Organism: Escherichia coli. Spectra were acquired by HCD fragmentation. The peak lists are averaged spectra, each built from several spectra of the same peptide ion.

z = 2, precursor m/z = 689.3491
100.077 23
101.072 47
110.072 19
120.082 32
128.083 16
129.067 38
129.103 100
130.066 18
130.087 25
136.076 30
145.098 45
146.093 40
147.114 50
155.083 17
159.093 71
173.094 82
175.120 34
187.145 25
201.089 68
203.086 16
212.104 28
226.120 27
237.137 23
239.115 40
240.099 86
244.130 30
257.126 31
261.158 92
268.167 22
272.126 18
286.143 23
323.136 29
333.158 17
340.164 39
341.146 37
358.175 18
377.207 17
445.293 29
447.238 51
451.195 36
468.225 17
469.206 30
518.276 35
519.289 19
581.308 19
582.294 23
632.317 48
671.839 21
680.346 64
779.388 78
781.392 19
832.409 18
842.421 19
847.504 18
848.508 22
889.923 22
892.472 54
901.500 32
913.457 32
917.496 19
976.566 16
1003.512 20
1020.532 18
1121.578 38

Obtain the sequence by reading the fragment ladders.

The precursor ion at m/z 689.3491 carries charge 2+, so its neutral mass is 1376.684 Da.

Stepping through the y ions from the C-terminus, beginning from water plus a proton (19.018):
y1 147.114: +128.096 = K
y2 261.158: +114.044 = N
y3 447.238: +186.080 = W
y4 518.276: +71.038 = A
y5 632.317: +114.041 = N
y6 779.388: +147.071 = F
y7 892.472: +113.084 = L/I
y8 1020.532: +128.060 = Q
y9 1121.578: +101.046 = T
Beyond the last y ion, up to the whole peptide (MH+): 256.11 = a gap consistent with Q + Q

Series: b; read from: N-terminus; start: a proton (1.007):
b2 257.126: +256.119 = a gap consistent with Q + Q
b3 358.175: +101.049 = T

Combined: (256.119 Da)TQLFNAWNK. These steps give only the mass of each gap. I and L are not distinguished.

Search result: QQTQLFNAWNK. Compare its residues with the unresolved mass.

QQ accounts for the 256.119 gap (calc. 256.117).
The peptide's calculated mass is 1376.684 Da.

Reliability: 99%
Fragment matches: a1 at 101.072; imm(F) at 120.082; y1-18 at 129.103; y1-17 at 130.087; y1 at 147.114; imm(W) at 159.093; b2-18 at 239.115; b2-17 at 240.099; y2-17 at 244.130; b2 at 257.126; y2 at 261.158; internal FNA at 333.158; b3-18 at 340.164; b3-17 at 341.146; b3 at 358.175; y3 at 447.238; b4-18 at 468.225; b4-17 at 469.206; y4 at 518.276; b5-18 at 581.308; b5-17 at 582.294; y5 at 632.317; parent-18^2+ at 680.346; y6 at 779.388; b7-18 at 842.421; y7 at 892.472; b8-18 at 913.457; y8-17 at 1003.512; y8 at 1020.532; y9 at 1121.578